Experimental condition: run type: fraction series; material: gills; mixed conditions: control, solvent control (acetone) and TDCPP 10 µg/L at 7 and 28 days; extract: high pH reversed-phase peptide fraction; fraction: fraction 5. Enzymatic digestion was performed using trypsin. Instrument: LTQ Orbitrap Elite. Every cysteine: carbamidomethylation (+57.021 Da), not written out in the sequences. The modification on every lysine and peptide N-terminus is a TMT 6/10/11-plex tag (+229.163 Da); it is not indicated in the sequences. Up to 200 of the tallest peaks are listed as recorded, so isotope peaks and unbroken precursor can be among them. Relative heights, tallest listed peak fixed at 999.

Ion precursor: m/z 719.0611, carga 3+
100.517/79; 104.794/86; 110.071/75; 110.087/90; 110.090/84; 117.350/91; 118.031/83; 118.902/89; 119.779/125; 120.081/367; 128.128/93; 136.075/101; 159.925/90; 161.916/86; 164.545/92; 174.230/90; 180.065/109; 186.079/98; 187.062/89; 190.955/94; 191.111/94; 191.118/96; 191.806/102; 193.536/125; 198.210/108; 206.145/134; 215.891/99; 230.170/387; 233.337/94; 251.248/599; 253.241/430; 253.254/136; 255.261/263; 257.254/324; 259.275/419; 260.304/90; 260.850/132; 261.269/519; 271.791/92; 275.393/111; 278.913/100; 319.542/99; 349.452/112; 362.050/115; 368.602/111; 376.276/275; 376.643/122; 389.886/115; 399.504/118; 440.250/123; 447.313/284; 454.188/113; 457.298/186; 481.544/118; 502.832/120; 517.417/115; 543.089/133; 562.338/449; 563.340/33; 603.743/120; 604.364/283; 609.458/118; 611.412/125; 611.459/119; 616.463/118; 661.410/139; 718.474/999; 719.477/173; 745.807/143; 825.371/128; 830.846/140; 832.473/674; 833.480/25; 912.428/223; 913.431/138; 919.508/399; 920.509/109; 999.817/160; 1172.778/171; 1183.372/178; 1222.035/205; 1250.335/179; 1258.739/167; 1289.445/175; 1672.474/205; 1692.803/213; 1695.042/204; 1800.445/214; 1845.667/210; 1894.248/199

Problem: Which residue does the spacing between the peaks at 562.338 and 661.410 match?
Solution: The spacing comes out at 99.072. That corresponds to valine (V), residue mass 99.068.

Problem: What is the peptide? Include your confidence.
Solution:
#1 AGVFLDSPTEFTVDAK	secure

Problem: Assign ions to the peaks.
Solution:
376.276  y1
447.313  y2
562.338  y3
661.410  y4
457.298  b3
604.364  b4
832.473  b6
919.508  b7
120.081  immonium F
230.170  tag ion
128.128  reporter ion
563.340  y3 iso1
833.480  b6 iso1
920.509  b7 iso1

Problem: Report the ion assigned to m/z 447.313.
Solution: At m/z 447.313: y2, corresponding to the last 2 residues (AK), charge 1+.

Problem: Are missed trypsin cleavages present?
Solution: Missed sites: 0.

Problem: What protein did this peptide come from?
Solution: Calponin-homology (CH) domain-containing protein (MGAL_10B092334B, A0A8B6CEG0), residues 1399 to 1414.